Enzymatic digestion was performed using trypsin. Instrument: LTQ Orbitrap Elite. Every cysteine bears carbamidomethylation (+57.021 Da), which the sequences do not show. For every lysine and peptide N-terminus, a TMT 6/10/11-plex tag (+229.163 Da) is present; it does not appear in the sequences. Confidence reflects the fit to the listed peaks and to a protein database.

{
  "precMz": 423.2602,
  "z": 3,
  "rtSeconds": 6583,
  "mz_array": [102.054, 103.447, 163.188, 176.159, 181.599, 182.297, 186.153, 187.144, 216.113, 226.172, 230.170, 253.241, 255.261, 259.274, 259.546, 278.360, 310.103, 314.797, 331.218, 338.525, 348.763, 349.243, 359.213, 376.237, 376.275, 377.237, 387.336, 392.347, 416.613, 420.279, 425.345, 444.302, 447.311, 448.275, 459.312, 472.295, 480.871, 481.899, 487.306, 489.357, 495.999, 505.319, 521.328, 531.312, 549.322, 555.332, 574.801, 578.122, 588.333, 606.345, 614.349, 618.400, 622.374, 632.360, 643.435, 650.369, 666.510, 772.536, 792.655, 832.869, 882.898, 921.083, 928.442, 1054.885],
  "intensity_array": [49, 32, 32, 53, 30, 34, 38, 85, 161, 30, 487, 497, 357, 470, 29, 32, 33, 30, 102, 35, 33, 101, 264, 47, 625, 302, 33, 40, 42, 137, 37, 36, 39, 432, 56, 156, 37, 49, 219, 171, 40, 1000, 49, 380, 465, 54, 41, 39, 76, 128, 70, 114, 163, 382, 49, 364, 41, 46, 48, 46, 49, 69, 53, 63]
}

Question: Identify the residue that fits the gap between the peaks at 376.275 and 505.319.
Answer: The spacing of 129.044 matches glutamate (E), whose residue mass is 129.043.

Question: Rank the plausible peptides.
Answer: FATTLEK (confidence 0.99)

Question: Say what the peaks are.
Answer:
mz,ion
102.054,E immonium
230.170,tag ion
349.243,a1
376.275,y1
377.237,b1
420.279,a2
448.275,b2
487.306,y2-18
505.319,y2
521.328,a3
531.312,b3-18
549.322,b3
618.400,y3
622.374,a4
632.360,b4-18
650.369,b4

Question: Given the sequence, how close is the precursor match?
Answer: The calculated m/z comes out at 423.2603, for an error of -0.1 ppm.

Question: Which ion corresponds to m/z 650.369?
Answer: m/z 650.369 represents b4, namely the first 4 residues (FATT), charge 1+.

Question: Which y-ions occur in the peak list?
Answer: y1, y2 and y3.

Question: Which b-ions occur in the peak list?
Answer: b1, b2, b3 and b4.